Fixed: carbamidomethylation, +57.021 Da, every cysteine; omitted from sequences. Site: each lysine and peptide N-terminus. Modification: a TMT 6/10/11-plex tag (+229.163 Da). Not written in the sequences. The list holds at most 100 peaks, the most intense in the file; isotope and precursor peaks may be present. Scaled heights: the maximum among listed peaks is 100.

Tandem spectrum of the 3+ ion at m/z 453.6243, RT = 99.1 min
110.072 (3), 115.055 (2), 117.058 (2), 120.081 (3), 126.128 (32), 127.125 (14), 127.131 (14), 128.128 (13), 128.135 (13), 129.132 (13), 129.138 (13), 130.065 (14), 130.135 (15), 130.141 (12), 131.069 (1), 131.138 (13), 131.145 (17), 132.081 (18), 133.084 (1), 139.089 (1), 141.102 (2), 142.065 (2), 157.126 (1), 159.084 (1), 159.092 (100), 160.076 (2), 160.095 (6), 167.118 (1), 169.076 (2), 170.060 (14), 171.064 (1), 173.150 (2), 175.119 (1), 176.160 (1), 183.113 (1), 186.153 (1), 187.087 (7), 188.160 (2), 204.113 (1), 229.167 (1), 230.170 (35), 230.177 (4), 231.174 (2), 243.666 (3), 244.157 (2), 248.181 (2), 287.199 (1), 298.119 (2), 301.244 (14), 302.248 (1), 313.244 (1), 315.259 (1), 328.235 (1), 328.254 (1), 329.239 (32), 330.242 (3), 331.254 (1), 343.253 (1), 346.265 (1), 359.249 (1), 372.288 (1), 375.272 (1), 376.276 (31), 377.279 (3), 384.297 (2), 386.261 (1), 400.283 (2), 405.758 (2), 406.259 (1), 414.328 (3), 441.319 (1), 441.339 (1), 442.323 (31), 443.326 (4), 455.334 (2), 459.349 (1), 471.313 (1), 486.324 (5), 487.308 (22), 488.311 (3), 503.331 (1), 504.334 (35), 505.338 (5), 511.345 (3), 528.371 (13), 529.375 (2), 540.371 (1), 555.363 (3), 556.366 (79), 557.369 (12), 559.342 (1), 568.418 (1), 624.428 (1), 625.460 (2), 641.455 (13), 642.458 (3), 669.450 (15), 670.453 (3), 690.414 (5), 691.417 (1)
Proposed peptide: VLNLWQK (0.99)
Formula: C59[13C]8H109N13[15N]2O14; Theoretical neutral mass: 1357.8488 Da; Error: +1.7 ppm; Cleavages seen: 6 of 6; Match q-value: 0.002; Order not fixed by the main ion series: none
Peaks accounted for:
* 126.13 = reporter
* 127.13 = reporter
* 127.13 = reporter
* 128.13 = reporter
* 128.14 = reporter
* 129.13 = reporter
* 129.14 = reporter
* 130.14 = reporter
* 130.14 = reporter
* 131.14 = reporter
* 131.15 = reporter
* 159.09 = immonium W
* 160.10 = immonium W iso1
* 230.17 = intact tag
* 231.17 = intact tag iso1
* 244.16 = y2-NH3(2+)
* 301.24 = a1
* 302.25 = a1 iso1
* 329.24 = b1
* 330.24 = b1 iso1
* 359.25 = y1-NH3
* 376.28 = y1
* 377.28 = y1 iso1
* 414.33 = a2
* 442.32 = b2
* 443.33 = b2 iso1
* 486.32 = y2-H2O
* 487.31 = y2-NH3
* 488.31 = y2-NH3 iso1
* 504.33 = y2
* 505.34 = y2 iso1
* 528.37 = a3
* 529.38 = a3 iso1
* 556.37 = b3
* 557.37 = b3 iso1
* 641.46 = a4
* 642.46 = a4 iso1
* 669.45 = b4
* 670.45 = b4 iso1
* 690.41 = y3
* 691.42 = y3 iso1

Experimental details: Organism of origin: Homo sapiens. Experimental condition: run type: fraction series; material: cells; fraction: 8. enzyme=trypsin. Spectra from Q Exactive HF, fragmentation method HCD.